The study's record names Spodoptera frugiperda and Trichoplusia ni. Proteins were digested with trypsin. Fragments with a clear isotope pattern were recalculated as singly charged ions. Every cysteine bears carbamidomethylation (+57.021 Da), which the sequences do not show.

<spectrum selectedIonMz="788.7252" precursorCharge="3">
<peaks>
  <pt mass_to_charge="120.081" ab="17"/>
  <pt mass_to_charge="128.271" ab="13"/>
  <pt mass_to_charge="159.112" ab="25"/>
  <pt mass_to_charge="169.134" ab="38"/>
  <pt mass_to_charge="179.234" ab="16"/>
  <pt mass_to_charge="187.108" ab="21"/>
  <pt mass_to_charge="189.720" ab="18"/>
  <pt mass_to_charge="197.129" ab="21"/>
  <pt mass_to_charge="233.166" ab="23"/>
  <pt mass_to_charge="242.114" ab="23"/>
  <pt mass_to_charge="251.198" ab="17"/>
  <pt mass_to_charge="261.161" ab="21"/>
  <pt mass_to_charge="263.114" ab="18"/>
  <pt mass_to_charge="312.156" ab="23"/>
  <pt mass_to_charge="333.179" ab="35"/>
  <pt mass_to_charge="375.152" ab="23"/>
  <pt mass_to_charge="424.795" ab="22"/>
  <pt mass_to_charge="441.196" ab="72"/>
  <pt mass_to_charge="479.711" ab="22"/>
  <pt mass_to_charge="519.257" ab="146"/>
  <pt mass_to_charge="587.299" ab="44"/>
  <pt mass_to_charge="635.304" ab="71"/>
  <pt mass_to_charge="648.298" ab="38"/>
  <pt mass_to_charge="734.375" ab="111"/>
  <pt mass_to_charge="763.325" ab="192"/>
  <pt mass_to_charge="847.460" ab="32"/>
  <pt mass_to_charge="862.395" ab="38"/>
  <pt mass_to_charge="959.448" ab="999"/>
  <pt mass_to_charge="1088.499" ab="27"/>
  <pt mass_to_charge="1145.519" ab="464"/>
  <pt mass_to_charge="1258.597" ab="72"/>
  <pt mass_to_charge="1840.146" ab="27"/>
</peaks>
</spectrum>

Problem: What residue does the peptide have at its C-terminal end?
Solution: Residue: lysine (K).

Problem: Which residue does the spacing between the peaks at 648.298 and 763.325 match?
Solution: The residue mass of aspartate (D) is 115.027, which matches the gap of 115.027.

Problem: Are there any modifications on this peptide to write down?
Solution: No, nothing to report.

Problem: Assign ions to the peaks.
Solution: y3 +GEK (333.179), y4 +W (519.257), y5 +E (648.298), y6 +D (763.325), y7 +V (862.395), y8 +P (959.448), y9 +E (1088.499), y10 +G (1145.519), y11 +L (1258.597), b2 +VS (187.108), b6 (587.299), b7 +F (734.375), b8 +I (847.460), a2 (159.112), internal PV-CO (169.134), internal PV (197.129), internal LF-CO (233.166), internal LF (261.161), internal PVD (312.156), internal SDTA (375.152), internal EPVD (441.196), Imm-F (120.081)

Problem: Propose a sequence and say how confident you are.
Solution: VSDTALFITSALGEPVDEWGEK - 99%

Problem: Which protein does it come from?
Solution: Pre-rRNA-processing protein TSR1 homolog (LOC113502382, A0A7E5WGA3, Trichoplusia ni), residues 150 to 171.

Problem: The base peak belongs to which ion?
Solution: m/z 959.448 is identified as y8, representing the last 8 residues (PVDEWGEK), charge 1+.

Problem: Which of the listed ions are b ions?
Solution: b2, b6, b7 and b8.